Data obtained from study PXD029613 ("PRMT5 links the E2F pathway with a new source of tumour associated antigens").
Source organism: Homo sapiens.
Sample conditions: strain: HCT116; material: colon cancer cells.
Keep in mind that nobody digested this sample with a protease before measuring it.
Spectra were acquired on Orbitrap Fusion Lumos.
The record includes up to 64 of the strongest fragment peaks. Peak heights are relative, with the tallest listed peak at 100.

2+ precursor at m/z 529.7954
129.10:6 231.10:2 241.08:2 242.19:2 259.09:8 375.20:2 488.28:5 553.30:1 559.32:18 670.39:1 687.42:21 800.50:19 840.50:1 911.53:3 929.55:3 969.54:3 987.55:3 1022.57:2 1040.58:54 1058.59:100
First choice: EEIKALREA [99%]
Modified residues: none
Monoisotopic mass: 1057.5768 Da
Mass error: -0.5 ppm
Cleavages seen: 8 of 8
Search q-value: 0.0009
Source protein: Spectrin alpha chain, non-erythrocytic 1 (SPTAN1, Q13813)
Protein's organism: Homo sapiens
Observed mass: 1057.576 Da
Order taken from the database: none
Assignments: precursor 1058.59; y6 687.42; y7 800.50; y5 559.32; b2 259.09; y4 488.28; b8 969.54; y8 929.55; y8-H2O 911.53; a2 231.10; b2-H2O 241.08; y3 375.20; b7 840.50; b5-H2O 553.30; y6-NH3 670.39